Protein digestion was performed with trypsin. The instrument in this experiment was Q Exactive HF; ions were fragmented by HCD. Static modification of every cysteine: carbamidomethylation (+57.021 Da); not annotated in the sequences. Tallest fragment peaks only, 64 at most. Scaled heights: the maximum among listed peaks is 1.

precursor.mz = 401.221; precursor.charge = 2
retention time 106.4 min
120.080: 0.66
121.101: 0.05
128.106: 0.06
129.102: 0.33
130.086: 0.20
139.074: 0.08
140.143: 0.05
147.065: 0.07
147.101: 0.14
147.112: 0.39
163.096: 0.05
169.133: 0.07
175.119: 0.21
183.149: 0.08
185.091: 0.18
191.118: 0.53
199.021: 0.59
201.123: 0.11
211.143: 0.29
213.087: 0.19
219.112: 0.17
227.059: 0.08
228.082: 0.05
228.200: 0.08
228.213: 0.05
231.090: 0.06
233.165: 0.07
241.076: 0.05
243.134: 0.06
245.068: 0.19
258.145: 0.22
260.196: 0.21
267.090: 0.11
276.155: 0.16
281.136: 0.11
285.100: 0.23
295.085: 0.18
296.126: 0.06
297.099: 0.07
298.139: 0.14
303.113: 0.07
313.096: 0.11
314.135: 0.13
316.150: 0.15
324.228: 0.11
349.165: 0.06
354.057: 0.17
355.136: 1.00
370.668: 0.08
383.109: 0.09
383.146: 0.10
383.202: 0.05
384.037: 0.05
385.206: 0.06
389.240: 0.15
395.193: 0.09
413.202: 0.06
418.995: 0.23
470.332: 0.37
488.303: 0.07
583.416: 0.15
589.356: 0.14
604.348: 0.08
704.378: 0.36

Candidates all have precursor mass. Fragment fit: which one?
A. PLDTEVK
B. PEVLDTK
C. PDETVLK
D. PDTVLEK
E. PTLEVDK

D

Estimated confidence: near certain, 99%
Labelled peaks:
129.102  y1-H2O
130.086  y1-NH3
147.112  y1
185.091  a2
213.087  b2
258.145  y2-H2O
276.155  y2
296.126  b3-H2O
298.139  int DTV-H2O
314.135  b3
316.150  int DTV
385.206  a4
389.240  y3
395.193  b4-H2O
413.202  b4
488.303  y4
589.356  y5
704.378  y6